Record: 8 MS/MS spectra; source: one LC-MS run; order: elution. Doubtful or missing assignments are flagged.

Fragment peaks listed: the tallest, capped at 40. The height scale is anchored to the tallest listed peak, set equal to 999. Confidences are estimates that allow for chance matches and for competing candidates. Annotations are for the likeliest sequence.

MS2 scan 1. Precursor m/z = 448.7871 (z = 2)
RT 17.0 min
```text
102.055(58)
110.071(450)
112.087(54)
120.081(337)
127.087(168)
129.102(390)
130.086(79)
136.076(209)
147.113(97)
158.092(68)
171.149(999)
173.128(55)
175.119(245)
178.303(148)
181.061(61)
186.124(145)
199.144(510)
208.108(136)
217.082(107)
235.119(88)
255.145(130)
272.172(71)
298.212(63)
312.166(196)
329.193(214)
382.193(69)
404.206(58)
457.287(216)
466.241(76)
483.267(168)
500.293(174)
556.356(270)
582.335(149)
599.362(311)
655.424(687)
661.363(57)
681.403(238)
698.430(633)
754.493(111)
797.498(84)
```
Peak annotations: 175.12 is y1; 272.17 is y2; 329.19 is y3; 500.29 is y4; 599.36 is y5; 698.43 is y6; 797.50 is y7; 199.14 is b2; 298.21 is b3; 158.09 is y1-NH3; 255.15 is y2-NH3; 312.17 is y3-NH3; 483.27 is y4-NH3; 582.34 is y5-NH3; 681.40 is y6-NH3; 171.15 is a2; 112.09 is immonium R-NH3
Plausible peptides:
* VVVVK(carb)GPR [90%]
Precursor mass error: -0.8 ppm; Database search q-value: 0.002; Order not fixed by the main ion series: none

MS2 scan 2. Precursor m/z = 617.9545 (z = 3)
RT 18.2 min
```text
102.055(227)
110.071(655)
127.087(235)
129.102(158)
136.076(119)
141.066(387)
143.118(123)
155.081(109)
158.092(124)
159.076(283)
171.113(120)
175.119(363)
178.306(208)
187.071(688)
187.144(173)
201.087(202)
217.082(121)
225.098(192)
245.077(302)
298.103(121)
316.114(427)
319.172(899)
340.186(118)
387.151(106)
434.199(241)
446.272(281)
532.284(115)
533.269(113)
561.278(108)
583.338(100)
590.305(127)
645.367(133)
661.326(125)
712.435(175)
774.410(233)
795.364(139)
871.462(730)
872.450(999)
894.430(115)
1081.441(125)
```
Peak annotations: 175.12 is y1; 319.17 is y3; 532.28 is y5; 661.33 is y6; 774.41 is y7; 871.46 is y8; 187.07 is b2; 316.11 is b3; 387.15 is b4; 158.09 is y1-NH3; 298.10 is b3-H2O; 159.08 is a2; 143.12 is int. AV-CO; 171.11 is int. AV; 201.09 is int. EA; 217.08 is int. DE-CO; 245.08 is int. DE; 340.19 is int. PLE; 102.06 is immonium E; 110.07 is immonium H
Plausible peptides:
* ADEAVEN(deam)NHPLEVNSGR [45%]
* ADEAVENN(deam)HPLEVNSGR [40%]
* ADEAVENNHPLEVN(deam)SGR [5%]
The peaks do not settle the modification site.

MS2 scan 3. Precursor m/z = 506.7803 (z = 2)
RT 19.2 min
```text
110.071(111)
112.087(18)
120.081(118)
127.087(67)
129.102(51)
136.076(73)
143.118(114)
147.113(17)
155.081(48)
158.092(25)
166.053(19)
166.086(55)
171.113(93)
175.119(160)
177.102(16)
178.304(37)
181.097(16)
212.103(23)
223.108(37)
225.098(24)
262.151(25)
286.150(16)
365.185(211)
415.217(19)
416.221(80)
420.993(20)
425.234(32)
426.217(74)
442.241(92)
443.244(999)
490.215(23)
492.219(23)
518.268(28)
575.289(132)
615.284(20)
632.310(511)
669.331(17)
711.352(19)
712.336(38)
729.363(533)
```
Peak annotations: 175.12 is y1; 518.27 is y5; 575.29 is y6; 632.31 is y7; 729.36 is y8; 365.19 is y8²⁺; 171.11 is b2; 158.09 is y1-NH3; 286.15 is y2-NH3; 615.28 is y7-NH3; 711.35 is y8-H2O; 712.34 is y8-NH3; 143.12 is a2; 127.09 is int. PG-CO; 155.08 is int. PG; 212.10 is int. PGG; 112.09 is immonium R-NH3
Plausible peptides:
* GLLPGGGGTQR [99%]
Precursor mass error: -0.1 ppm; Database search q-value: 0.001; Order not fixed by the main ion series: G1-L2, G7-Q10

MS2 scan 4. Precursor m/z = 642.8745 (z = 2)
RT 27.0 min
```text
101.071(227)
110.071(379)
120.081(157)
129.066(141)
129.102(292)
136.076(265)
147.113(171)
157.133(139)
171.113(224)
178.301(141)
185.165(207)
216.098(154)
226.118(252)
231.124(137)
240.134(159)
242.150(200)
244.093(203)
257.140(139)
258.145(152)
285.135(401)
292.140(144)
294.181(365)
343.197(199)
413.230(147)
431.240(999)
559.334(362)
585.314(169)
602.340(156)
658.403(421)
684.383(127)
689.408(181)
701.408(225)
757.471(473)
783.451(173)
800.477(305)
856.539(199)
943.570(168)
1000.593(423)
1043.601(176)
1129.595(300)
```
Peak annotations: no ion series assigned
Plausible peptides: no reliable match

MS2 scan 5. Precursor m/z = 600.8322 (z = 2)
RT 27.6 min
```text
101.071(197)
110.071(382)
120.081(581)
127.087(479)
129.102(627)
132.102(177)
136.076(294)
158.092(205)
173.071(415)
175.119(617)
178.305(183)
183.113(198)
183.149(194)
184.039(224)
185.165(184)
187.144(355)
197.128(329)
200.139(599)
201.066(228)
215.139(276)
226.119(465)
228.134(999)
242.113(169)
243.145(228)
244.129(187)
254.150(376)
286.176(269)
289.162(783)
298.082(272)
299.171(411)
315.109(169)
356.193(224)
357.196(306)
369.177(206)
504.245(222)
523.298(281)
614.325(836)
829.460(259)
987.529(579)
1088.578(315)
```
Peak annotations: 175.12 is y1; 289.16 is y3; 614.33 is y6; 215.14 is b2; 158.09 is y1-NH3; 197.13 is b2-H2O; 254.15 is b3-H2O; 187.14 is a2
Plausible peptides:
* ITGTTLPIDGGR [75%]
* anything else [25%]

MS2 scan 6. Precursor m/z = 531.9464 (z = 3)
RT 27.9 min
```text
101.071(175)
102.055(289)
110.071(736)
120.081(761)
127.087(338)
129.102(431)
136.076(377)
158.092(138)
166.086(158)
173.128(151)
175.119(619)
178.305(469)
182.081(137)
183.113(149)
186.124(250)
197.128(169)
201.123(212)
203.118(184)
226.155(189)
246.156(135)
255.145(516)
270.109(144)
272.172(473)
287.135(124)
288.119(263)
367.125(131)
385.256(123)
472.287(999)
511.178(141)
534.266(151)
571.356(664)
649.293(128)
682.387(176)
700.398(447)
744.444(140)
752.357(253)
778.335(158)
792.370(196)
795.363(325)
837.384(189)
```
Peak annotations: 175.12 is y1; 272.17 is y2; 385.26 is y3; 472.29 is y4; 571.36 is y5; 700.40 is y6; 795.36 is b6; 158.09 is y1-NH3; 255.15 is y2-NH3; 682.39 is y6-H2O; 203.12 is b3-NH3²⁺; 534.27 is b4-NH3; 649.29 is b5-NH3; 778.34 is b6-NH3; 173.13 is int. SL-CO; 183.11 is int. SL-H2O; 201.12 is int. SL; 511.18 is int. HEDE; 102.06 is immonium E; 110.07 is immonium H
Plausible peptides:
* K(carb)LHEDEVEVSLPR [65%]
* (carb)-KLHEDEVEVSLPR [20%]
* anything else [15%]
The peaks do not settle the modification site.

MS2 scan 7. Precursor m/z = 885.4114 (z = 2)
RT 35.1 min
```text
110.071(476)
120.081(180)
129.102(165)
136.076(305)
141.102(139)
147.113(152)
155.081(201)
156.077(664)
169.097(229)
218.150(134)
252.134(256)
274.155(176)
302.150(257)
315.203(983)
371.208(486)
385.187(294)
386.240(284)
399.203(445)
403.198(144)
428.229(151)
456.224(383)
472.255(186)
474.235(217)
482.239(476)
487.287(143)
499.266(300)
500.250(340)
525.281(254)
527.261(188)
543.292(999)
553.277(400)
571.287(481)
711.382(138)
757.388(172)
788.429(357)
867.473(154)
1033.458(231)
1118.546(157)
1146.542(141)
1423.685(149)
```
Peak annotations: 156.08 is y1; 499.27 is b4; 1033.46 is b8; 1146.54 is b9; 482.24 is b4-NH3; 1118.55 is a9; 110.07 is immonium H; 120.08 is immonium F; 136.08 is immonium Y
Plausible peptides:
* ERVNEEEFIYAAYH [45%]
* anything else [55%]

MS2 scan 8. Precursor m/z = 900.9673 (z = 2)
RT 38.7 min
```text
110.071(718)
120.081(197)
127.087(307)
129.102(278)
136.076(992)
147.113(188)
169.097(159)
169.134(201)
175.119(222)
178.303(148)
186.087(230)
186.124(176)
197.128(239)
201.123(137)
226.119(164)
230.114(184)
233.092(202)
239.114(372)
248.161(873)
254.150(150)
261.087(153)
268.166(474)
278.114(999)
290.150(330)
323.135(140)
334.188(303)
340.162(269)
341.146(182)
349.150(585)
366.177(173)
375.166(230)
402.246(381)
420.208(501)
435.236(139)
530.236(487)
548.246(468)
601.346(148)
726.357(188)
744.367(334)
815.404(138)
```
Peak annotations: 548.25 is y4; 744.37 is y6; 815.40 is y7; 278.11 is b2; 349.15 is b3; 530.24 is y4-H2O; 726.36 is y6-H2O; 261.09 is b2-NH3; 268.17 is int. VAP; 334.19 is int. PVH; 435.24 is int. PVHT; 601.35 is int. PVAPVH; 110.07 is immonium H; 136.08 is immonium Y
Plausible peptides:
* YNAATVVAPVAPVHTQY [75%]
* anything else [25%]

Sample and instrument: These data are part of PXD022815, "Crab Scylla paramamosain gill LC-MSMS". Origin (species): Scylla paramamosain. Gill proteins extracted with 8 M urea and sonication, cleaned up, separated by SDS-PAGE in five fractions, in-gel trypsin digestion, fractions pooled; C18 nanoLC with 194 min gradient on Orbitrap Fusion Lumos, DDA HCD; MaxQuant LFQ. The digestion used trypsin. Setup: Orbitrap Fusion Lumos, HCD.